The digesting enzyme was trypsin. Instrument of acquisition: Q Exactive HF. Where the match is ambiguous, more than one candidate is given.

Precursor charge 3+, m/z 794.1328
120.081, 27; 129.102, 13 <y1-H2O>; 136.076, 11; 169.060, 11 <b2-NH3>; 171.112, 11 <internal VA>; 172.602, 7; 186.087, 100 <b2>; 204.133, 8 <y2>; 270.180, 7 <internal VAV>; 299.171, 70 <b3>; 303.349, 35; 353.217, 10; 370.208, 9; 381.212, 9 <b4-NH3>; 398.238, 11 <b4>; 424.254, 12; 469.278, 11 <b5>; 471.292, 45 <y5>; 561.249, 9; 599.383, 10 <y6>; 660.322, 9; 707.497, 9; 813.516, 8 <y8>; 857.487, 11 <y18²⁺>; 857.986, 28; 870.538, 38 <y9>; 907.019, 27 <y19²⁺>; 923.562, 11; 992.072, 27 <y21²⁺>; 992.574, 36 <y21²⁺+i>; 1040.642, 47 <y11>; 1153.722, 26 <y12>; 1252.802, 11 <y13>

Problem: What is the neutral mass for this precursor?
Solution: 2379.377 Da = 3 × (m/z − 1.00728).

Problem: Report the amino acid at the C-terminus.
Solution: Lysine, i.e. K.

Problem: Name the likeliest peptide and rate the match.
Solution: ANLVAVVSDSTAVLGLGTLKPVAGK, 99%

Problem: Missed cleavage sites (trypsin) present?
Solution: No.

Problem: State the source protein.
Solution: NADP-dependent malic enzyme (NAMH_1202, B9LAD8, Nautilia profundicola), residues 66 to 90.

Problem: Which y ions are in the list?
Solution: y2, y5, y6, y8, y9, y11, y12, y13, y18, y19 and y21.